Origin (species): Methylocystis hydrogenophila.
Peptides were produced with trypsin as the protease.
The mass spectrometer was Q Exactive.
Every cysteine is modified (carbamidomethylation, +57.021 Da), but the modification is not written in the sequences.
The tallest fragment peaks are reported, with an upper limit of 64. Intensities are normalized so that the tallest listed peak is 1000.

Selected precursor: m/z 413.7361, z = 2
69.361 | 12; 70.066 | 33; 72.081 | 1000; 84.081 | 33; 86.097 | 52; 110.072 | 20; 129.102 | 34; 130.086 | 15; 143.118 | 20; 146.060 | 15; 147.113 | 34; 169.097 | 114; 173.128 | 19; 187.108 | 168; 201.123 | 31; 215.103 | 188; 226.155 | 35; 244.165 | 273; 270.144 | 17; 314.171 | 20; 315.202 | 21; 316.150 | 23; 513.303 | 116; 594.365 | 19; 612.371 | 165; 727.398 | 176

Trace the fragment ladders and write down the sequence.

The precursor is at m/z 413.7361, its charge is 2+, and its neutral mass is 825.458 Da.

y series, C-terminal end first, starting from the mass of water plus a proton (19.018):
y1 147.113: +128.095 = K
y2 244.165: +97.052 = P
y3 315.202: +71.037 = A
y5 513.303: +198.101 = possibly P + T
y6 612.371: +99.068 = V
y7 727.398: +115.027 = D
From the end of the y ladder to the whole peptide (MH+): 99.07 = V

The b ladder begins at 1.007 (a proton) and is read from the N-terminus:
b2 215.103: +214.096 = possibly D + V
b3 314.171: +99.068 = V

What the steps support is VDV{198.101}APK; they leave the rest open.

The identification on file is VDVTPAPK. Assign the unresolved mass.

TP weighs 198.100, for the gap of 198.101.
The whole peptide comes to 825.460 Da, against 825.458 measured.

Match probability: 0.99
Ions assigned:
| m/z | ion |
|---|---|
| 147.113 | y1 |
| 244.165 | y2 |
| 315.202 | y3 |
| 513.303 | y5 |
| 612.371 | y6 |
| 727.398 | y7 |
| 215.103 | b2 |
| 314.171 | b3 |
| 129.102 | y1-18 |
| 130.086 | y1-17 |
| 226.155 | y2-18 |
| 594.365 | y6-18 |
| 187.108 | a2 |
| 169.097 | internal PA |
| 173.128 | internal VT-28 |
| 201.123 | internal VT |
| 270.144 | internal TPA |
| 316.150 | internal DVT |
| 70.066 | immonium P |
| 72.081 | immonium V |
| 84.081 | immonium K-17 |